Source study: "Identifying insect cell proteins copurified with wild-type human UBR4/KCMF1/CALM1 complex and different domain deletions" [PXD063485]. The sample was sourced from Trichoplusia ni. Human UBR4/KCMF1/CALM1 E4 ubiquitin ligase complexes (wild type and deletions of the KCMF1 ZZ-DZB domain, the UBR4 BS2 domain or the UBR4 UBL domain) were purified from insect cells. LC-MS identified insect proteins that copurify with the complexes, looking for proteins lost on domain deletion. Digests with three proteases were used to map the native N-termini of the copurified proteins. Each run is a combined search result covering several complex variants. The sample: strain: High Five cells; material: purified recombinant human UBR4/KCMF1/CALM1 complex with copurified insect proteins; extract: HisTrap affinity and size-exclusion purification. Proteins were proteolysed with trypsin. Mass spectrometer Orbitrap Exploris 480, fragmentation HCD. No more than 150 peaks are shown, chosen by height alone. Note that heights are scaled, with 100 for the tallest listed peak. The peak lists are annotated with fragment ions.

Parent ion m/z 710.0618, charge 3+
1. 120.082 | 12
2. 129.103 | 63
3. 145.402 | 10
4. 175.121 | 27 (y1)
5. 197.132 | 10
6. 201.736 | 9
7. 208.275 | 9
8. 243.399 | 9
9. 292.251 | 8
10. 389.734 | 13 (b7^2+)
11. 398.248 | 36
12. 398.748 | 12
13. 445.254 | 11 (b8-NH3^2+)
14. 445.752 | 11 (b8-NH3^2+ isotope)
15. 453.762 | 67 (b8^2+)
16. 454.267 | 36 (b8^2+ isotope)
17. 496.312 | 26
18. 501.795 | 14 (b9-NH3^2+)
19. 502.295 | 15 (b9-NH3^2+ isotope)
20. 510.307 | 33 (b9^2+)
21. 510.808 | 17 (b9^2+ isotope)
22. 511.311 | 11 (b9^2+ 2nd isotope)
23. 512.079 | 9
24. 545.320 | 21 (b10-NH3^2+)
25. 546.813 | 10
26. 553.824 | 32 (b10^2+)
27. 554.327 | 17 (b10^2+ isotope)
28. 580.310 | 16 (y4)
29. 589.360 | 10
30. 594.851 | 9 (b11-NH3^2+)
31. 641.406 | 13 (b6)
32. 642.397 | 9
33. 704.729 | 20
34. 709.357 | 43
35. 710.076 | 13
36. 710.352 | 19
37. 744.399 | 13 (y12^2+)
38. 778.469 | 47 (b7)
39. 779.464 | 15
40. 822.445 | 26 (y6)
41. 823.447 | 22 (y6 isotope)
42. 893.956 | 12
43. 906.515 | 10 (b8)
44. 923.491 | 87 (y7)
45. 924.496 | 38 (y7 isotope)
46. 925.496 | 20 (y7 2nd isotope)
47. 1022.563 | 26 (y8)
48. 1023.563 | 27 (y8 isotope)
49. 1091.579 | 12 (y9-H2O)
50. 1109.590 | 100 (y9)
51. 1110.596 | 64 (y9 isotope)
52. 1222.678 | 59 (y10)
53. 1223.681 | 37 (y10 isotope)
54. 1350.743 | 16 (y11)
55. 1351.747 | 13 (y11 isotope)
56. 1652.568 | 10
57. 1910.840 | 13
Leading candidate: KGKDVIHQLSVTLEELYR - 99%
Theoretical neutral mass: 2127.1688 Da | Bond coverage: 9 of 17 | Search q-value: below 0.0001 | Neutral mass: 2127.164 Da | Order not fixed by the main ion series: K1-I6, L13-E14, E15-Y17